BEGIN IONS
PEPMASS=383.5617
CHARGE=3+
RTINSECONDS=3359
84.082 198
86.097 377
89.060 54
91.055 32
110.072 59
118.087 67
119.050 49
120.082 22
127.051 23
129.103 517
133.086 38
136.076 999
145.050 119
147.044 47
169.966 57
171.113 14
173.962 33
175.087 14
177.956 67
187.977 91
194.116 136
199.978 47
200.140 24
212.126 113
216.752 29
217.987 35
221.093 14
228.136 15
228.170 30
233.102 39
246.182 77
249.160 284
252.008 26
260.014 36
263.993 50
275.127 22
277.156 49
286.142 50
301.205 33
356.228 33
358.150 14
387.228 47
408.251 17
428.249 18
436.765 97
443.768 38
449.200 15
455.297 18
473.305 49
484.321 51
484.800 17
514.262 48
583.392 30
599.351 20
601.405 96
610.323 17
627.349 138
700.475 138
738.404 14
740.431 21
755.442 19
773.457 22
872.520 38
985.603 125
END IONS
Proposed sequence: YLGDVKNIKV
How sure: 0.99
Competing matches: none
Modified residues: none | Calculated mass: 1147.6601 Da | Bond coverage: 8 of 9 | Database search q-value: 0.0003 | Organism: Homo sapiens
Fragment annotation: y1 at 118.09, y2 at 246.18, y4 at 473.31, y5 at 601.41, y5^2 at 301.21, y6 at 700.48, y7^2 at 408.25, y8 at 872.52, y8^2 at 436.77, y9 at 985.60, b2 at 277.16, b4 at 449.20, y2-H2O at 228.17, y4-H2O at 455.30, y8-NH3^2 at 428.25, y9-NH3^2 at 484.80, a2 at 249.16, int. LG at 171.11, int. NI-CO at 200.14, int. NI at 228.14, int. LGD at 286.14, int. KNI at 356.23, int. KNIK at 484.32, immonium K-NH3 at 84.08, immonium L/I at 86.10, immonium Y at 136.08

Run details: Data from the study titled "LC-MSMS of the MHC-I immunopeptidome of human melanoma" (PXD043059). Taxon: Homo sapiens. Conditions of this sample: extract: MHC class I immunoprecipitated peptides. Measurement was carried out with no protease digestion. Measurements were performed with orbitrap as the instrument.